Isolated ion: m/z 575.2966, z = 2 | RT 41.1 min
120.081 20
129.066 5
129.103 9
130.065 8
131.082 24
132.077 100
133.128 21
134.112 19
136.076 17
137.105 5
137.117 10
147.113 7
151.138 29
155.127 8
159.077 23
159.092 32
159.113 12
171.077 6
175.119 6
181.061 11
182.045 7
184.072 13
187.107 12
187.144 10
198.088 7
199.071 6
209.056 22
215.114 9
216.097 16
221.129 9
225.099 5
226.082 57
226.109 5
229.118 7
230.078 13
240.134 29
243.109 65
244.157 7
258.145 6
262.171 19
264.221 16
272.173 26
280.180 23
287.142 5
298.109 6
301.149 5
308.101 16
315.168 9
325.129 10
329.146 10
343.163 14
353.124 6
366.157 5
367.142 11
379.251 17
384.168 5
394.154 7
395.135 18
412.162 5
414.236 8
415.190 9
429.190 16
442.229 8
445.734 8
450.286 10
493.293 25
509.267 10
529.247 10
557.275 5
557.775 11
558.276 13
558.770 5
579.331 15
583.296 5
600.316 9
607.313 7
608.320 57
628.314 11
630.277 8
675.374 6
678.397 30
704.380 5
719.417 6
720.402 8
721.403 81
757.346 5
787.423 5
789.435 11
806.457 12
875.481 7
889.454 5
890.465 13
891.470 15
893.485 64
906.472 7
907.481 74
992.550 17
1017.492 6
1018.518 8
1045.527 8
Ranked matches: {"NQWIDNVEK(+4.03)": "99%"}
PTMs: a SILAC label on K9 | Calculated monoisotopic mass: 1148.5764 Da | Precursor error: +2.0 ppm | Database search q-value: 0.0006 | Taxon: Homo sapiens | Precursor neutral mass: 1148.579 Da | Order taken from the database: N1-Q2
Assigned peaks:
y1+	151.138
y2+	280.180
y3+	379.251
y4+	493.293
y5+	608.320
y6+	721.403
y7+	907.481
b2+	243.109
b3+	429.190
y1-H2O+	133.128
y1-NH3+	134.112
y2-H2O+	262.171
y6-NH3+	704.380
y7-NH3+	890.465
y7-NH3++	445.734
y8-NH3+	1018.518
y8-H2O++	509.267
b2-H2O+	225.099
b2-NH3+	226.082
b3-NH3+	412.162
a2+	215.114
int(DNV)	329.146
int(IDN)	343.163
int(IDNV)	442.229
immonium W	159.092

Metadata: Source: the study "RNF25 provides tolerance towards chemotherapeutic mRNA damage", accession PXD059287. The specimen is from Homo sapiens. Conditions of this sample: strain: HAP1; material: cells; dose: 5 µM; time: 4 hours; extract: diGly (ubiquitin remnant) peptide enrichment. Proteins were subjected to digestion with trypsin. Instrument: Q Exactive Plus (fragmentation by HCD).